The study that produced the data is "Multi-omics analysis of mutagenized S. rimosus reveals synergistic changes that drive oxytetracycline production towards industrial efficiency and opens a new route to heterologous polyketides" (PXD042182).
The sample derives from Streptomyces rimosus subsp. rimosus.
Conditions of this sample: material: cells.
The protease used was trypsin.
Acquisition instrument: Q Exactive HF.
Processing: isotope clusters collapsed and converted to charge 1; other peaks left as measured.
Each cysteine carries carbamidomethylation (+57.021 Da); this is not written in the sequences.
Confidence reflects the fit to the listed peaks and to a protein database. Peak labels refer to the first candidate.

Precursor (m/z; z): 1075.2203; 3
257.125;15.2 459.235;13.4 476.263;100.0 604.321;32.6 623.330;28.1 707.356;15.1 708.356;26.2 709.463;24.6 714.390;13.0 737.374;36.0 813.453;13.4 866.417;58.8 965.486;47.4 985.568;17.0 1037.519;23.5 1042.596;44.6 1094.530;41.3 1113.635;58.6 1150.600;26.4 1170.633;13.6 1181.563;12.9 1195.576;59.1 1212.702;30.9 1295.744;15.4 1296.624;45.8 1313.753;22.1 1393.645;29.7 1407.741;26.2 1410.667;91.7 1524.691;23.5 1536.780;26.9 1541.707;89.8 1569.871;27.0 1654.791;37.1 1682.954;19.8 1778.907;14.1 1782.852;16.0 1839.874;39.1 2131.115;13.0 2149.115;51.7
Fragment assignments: 476.263: y4 | 623.330: y5 +F | 737.374: y6 +N | 866.417: y7 +E | 965.486: y8 +V | 1094.530: y9 +E | 1195.576: y10 +T | 1296.624: y11 +T | 1410.667: y12 +N | 1541.707: y13 +M | 1654.791: y14 +L | 1782.852: y16 +GA | 1839.874: y17 +G | 709.463: b7 | 985.568: b9 +FE | 1042.596: b10 +G | 1113.635: b11 +A | 1212.702: b12 +V | 1313.753: b13 +T | 1569.871: b17 | 1682.954: b18 +L | 459.235: y4-NH3 | 1393.645: y12-NH3 | 1524.691: y13-NH3 | 1295.744: b13-H2O | 257.125: internal-AGGA
Assignment: ASLKPLVFEGAVTAGGALMNTTEVENFPGFR (99%)
PTMs: none | Calculated monoisotopic mass: 3222.6383 Da | Bonds covered: 19 of 30 | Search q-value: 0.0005 | From protein: Thioredoxin reductase (trxB1, A0ABY3Z495) | Protein positions: 26-56